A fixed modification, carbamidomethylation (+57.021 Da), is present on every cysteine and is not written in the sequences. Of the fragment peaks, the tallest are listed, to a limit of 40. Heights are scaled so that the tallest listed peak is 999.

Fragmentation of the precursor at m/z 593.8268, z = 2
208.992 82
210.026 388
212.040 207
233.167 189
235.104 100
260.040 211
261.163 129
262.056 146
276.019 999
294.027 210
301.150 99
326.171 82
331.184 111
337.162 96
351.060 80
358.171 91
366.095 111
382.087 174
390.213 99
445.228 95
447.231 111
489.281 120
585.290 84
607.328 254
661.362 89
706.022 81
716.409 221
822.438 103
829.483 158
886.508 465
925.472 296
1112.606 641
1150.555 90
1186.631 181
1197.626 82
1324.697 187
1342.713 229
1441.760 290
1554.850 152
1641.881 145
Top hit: SGGVGLNLVGASR, 90%
Mods: none
Error: -6.3 ppm
Share of listed intensity explained: 17%
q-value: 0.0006
Protein: DNA repair and recombination protein RDH54 (RDH54, P38086)
Species: Saccharomyces cerevisiae
Neutral mass: 1185.639 Da
Stretches of unproven order: S1-V4, G10-R13
Explained peaks:
886.508	y9
716.409	y7
829.483	y8
489.281	y5
301.150	b4
390.213	y4
358.171	b5
585.290	b7

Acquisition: The sample analysed here came from Saccharomyces cerevisiae. The sample: material: mitochondria. The peptides result from digestion with trypsin. The peptides were measured on impact II. Processing: isotope clusters collapsed and converted to charge 1; other peaks left as measured.